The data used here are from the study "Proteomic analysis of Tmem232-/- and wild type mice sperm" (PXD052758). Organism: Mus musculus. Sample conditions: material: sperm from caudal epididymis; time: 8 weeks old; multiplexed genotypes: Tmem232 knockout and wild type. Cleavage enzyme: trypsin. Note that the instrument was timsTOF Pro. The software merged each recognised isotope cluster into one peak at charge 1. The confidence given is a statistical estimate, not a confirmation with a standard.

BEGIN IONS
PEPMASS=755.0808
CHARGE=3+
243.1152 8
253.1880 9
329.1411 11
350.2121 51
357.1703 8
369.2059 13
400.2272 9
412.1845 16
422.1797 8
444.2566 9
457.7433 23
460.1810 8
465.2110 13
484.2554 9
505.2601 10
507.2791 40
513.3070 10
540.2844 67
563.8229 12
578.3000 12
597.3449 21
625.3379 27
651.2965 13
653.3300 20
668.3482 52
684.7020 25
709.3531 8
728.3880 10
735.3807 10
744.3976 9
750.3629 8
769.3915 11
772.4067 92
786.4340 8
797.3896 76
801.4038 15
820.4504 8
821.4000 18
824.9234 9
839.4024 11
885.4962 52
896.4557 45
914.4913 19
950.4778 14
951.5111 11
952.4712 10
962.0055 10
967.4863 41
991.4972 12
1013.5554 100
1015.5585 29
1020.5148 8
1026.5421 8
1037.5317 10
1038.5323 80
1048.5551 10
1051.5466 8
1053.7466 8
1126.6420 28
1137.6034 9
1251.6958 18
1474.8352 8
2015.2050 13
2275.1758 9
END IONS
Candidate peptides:
#1 VLHFQFLQLVAAVEQHQQK (confident)
Modifications: none
Precursor mass error: -3.0 ppm
Intensity explained: 61%
Backbone bonds with an ion: 12 of 18
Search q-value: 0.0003
Ions assigned: b3+ at 350.2121, y8++ at 484.2554, b8++ at 507.2791, y4+ at 540.2844, b9++ at 563.8229, a5+ at 597.3449, b5+ at 625.3379, y5+ at 668.3482, b6+ at 772.4067, y6+ at 797.3896, b7+ at 885.4962, y7+ at 896.4557, y8-NH3+ at 950.4778, y8+ at 967.4863, b8+ at 1013.5554, y9-H2O+ at 1020.5148, y9+ at 1038.5323, b9+ at 1126.6420, y10+ at 1137.6034